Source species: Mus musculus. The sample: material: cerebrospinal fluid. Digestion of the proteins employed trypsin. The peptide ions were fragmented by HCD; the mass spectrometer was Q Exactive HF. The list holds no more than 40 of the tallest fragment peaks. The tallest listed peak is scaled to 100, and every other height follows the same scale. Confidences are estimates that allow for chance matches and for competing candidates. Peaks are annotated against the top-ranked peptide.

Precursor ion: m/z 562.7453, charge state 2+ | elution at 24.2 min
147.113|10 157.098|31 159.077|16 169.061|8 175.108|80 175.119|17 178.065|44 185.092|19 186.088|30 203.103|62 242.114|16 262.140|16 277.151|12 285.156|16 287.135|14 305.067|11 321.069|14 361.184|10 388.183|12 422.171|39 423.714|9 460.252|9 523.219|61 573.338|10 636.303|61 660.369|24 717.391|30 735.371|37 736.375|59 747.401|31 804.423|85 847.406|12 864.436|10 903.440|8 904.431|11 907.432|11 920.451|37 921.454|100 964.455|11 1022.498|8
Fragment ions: 175.119: y1; 361.184: y2; 460.252: y3; 573.338: y4; 660.369: y5; 717.391: y6; 804.423: y7; 964.455: y8; 321.069: b2
Proposed peptides:
1. C[Carbamidomethyl]C[Carbamidomethyl]SGSLVE[Carbamidomethyl]R (high, 90%)
PTMs: carbamidomethylation on C1, carbamidomethylation on C2 and carbamidomethylation on E8
Monoisotopic mass: 1123.4750 Da
Precursor mass error: +0.9 ppm
Share of listed intensity explained: 19%
Bonds covered: 8 of 8
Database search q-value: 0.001
Protein match: Albumin (Alb, P07724)
Position in protein: 500-508
Observed mass: 1123.476 Da
Residues whose order the peaks leave open: none